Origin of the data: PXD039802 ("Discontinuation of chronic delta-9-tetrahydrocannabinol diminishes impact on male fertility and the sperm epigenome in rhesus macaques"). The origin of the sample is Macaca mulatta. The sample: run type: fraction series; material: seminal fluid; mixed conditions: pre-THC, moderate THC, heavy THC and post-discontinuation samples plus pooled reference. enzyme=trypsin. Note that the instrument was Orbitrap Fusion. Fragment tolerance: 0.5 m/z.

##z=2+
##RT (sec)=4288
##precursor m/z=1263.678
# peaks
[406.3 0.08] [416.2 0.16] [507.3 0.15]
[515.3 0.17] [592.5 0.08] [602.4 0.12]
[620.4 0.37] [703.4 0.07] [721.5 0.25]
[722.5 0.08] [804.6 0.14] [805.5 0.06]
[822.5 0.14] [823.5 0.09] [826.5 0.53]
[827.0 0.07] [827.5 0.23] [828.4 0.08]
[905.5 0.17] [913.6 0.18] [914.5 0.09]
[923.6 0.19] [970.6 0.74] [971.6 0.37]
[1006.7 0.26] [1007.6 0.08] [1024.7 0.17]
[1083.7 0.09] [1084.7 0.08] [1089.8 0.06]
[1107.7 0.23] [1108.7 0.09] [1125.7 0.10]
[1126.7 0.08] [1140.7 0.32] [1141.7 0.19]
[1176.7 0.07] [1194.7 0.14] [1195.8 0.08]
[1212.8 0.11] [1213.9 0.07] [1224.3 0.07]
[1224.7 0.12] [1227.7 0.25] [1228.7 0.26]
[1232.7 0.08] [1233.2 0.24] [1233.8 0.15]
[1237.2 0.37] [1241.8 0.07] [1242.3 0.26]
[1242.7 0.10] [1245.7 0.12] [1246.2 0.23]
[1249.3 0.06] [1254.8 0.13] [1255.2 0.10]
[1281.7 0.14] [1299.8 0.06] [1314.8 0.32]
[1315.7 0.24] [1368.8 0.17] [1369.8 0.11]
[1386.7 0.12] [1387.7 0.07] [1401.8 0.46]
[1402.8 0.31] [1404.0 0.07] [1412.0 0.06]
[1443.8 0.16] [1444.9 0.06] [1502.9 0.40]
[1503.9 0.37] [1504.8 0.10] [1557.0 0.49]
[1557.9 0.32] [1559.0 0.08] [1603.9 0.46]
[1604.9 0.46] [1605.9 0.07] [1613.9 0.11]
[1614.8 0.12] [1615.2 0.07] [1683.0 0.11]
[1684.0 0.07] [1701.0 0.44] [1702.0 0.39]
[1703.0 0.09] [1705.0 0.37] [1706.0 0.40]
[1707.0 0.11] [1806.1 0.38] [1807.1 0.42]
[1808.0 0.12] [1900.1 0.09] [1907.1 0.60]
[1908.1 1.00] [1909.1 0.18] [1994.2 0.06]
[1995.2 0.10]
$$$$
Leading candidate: [+304.2071]-TTITTTTTSSSGLGSPTIVGSPR (99%)
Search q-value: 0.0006; Neutral mass: 2525.341 Da; Order taken from the database: P16-I18, G20-R23
Assigned peaks: 406.3 b1 | 416.2 y4 | 507.3 b2 | 515.3 y5 | 592.5 a3 | 602.4 b3-H2O | 620.4 b3 | 703.4 b4-H2O | 721.5 b4 | 722.5 b4 isotope | 804.6 b5-H2O | 805.5 b5-H2O isotope | 822.5 b5 | 823.5 b5 isotope | 826.5 y8 | 905.5 b6-H2O | 913.6 y9 | 914.5 y9 isotope | 923.6 b6 | 970.6 y10 | 971.6 y10 isotope | 1006.7 b7-H2O | 1007.6 b7-H2O isotope | 1024.7 b7 | 1083.7 y11 | 1107.7 b8-H2O | 1108.7 b8-H2O isotope | 1125.7 b8 | 1126.7 b8 isotope | 1140.7 y12 | 1141.7 y12 isotope | 1194.7 b9-H2O | 1195.8 b9-H2O isotope | 1212.8 b9 | 1213.9 b9 isotope | 1227.7 y13 | 1254.8 prec-H2O++ | 1281.7 b10-H2O | 1299.8 b10 | 1314.8 y14 | 1315.7 y14 isotope | 1368.8 b11-H2O | 1369.8 b11-H2O isotope | 1386.7 b11 | 1387.7 b11 isotope | 1401.8 y15 | 1402.8 y15 isotope | 1443.8 b12 | 1444.9 b12 isotope | 1502.9 y16 | 1503.9 y16 isotope | 1557.0 b13 | 1557.9 b13 isotope | 1603.9 y17 | 1604.9 y17 isotope | 1613.9 b14 | 1614.8 b14 isotope | 1683.0 b15-H2O | 1684.0 b15-H2O isotope | 1701.0 b15 | 1702.0 b15 isotope | 1705.0 y18 | 1706.0 y18 isotope | 1806.1 y19 | 1807.1 y19 isotope | 1907.1 y20 | 1994.2 b18-H2O